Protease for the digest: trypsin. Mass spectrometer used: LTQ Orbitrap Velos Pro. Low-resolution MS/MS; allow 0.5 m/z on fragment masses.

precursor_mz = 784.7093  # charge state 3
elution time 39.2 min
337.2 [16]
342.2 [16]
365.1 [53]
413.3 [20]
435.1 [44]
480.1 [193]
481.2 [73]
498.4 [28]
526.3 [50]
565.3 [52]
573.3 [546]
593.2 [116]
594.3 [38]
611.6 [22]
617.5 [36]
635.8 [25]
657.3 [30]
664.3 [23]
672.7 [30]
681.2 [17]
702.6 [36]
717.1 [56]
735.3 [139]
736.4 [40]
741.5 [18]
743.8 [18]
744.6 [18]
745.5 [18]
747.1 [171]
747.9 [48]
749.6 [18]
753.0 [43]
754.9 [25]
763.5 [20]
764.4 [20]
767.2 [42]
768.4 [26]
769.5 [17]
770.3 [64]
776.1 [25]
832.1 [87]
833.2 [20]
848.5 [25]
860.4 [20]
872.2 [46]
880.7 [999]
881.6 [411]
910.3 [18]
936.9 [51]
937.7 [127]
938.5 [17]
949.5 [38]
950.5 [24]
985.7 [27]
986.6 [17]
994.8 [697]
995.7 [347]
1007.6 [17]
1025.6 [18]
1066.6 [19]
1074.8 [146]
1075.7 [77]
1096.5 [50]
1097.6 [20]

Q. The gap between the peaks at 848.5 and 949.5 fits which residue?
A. That is a gap of 101.0, so it matches threonine (T) (residue mass 101.0).

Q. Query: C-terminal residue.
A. Lysine (K)

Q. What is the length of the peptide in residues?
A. The peptide has 20 residues.

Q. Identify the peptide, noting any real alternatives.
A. (cam)-FC(cam)DLPGIMQHFTIPASAFDK
Certainty: strong

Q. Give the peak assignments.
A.
- 735.3: y(7)
- 848.5: y(8)
- 949.5: y(9)
- 1096.5: y(10)
- 617.5: y(11) 2+
- 747.1: y(13) 2+
- 832.1: y(15) 2+
- 880.7: y(16) 2+
- 994.8: y(18) 2+
- 1074.8: y(19) 2+
- 365.1: b(2)
- 593.2: b(4)
- 753.0: b(12) 2+
- 565.3: a(4)
- 480.1: b(3) or y(4)
- 594.3: b(4) M+1
- 736.4: y(7) M+1
- 950.5: y(9) M+1
- 1097.6: y(10) M+1